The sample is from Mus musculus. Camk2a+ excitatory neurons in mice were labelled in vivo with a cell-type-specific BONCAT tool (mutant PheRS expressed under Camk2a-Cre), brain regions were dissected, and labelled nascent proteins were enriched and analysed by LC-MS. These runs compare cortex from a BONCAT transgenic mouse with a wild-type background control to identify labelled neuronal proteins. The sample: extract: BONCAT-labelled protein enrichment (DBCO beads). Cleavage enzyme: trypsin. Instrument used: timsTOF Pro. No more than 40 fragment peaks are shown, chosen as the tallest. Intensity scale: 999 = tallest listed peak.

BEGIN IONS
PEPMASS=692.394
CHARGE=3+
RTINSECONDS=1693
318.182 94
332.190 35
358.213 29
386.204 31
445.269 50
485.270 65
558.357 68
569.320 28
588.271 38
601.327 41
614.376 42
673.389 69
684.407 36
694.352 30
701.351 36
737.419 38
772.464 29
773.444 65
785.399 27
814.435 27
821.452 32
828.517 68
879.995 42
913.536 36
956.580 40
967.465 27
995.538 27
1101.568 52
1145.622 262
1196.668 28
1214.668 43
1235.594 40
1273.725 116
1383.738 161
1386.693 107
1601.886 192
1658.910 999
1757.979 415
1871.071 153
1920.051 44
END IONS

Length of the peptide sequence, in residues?
It has 20 residues.

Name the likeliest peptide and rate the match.
1) GFLVGGASLKPEFVDIINAK	99%

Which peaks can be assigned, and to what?
318.182 = b3; 332.190 = y3; 445.269 = y4; 558.357 = y5; 673.389 = y6; 701.351 = int(PEFVDI); 737.419 = y13^2; 772.464 = y7; 821.452 = y16-NH3^2; 1145.622 = y10; 1273.725 = y11; 1601.886 = y15; 1658.910 = y16; 1757.979 = y17; 1871.071 = y18